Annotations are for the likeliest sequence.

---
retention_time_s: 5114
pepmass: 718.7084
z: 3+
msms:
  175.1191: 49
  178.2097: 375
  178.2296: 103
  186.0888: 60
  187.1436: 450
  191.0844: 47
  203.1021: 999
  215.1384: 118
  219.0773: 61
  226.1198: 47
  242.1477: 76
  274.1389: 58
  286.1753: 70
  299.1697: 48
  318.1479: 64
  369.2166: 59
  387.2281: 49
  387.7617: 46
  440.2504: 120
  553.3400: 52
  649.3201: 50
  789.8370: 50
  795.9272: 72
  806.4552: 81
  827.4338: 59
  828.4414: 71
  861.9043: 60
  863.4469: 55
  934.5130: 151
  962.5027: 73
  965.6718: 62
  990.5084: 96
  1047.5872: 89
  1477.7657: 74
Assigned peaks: {"203.1021": "y2", "187.1436": "a2", "440.2504": "b5-H2O", "215.1384": "b2", "242.1477": "int QL", "286.1753": "b3", "186.0888": "int GQ", "274.1389": "y3", "863.4469": "b8", "299.1697": "int GQL"}
Putative peptide: TIATALEYVYK(gg)GQLQSAPS
How sure: 90%
Modifications: a diglycine remnant of ubiquitin on K11
Calculated mass: 2153.1004 Da
Cleavages seen: 5 of 18
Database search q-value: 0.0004
Species: Homo sapiens
Measured neutral mass: 2153.103 Da
Order taken from the database: T1-I2, T4-Y8, V9-S16, P18-S19

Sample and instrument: Taxonomy: Homo sapiens. Recorded for this sample: strain: HEK293T; material: cells; genotype: mysterin ATPase mutant (K2426A/K2775A) overexpression; extract: K-ε-GG ubiquitin remnant peptide enrichment. Digestion enzyme: trypsin. The mass spectrometer used was Orbitrap Fusion Lumos, with HCD as the fragmentation method.